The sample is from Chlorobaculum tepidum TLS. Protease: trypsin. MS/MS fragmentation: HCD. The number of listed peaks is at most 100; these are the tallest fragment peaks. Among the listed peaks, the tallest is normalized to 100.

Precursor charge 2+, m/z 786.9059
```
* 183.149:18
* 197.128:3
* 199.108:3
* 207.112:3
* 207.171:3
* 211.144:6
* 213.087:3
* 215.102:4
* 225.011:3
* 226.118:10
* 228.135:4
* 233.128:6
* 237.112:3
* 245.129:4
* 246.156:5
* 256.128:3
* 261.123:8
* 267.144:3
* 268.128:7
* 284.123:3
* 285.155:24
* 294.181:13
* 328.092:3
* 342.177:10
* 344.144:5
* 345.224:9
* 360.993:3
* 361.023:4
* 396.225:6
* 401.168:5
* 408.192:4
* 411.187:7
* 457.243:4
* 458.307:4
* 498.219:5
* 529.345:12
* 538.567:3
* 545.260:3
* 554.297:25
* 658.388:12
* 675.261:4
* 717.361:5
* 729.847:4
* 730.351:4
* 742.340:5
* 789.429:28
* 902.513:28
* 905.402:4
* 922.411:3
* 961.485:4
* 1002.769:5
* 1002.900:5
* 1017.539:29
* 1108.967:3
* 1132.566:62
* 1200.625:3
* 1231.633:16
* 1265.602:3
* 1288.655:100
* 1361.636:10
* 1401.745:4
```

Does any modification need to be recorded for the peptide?
Nope.

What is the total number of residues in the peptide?
The peptide is 15 residues long.

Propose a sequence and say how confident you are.
- NGIGVDDLMEAIVAR - almost certain, 99%

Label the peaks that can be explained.
- VD internal, 215.102
- GIG internal, 228.135
- y2, 246.156
- b3-H2O, 267.144
- b3-NH3, 268.128
- b3, 285.155
- b4, 342.177
- DDL internal, 344.144
- y3, 345.224
- y4, 458.307
- y5, 529.345
- y6, 658.388
- y7, 789.429
- y8, 902.513
- y9, 1017.539
- y10, 1132.566
- y11, 1231.633
- y12, 1288.655
- y13, 1401.745

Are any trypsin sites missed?
Missed cleavages: none.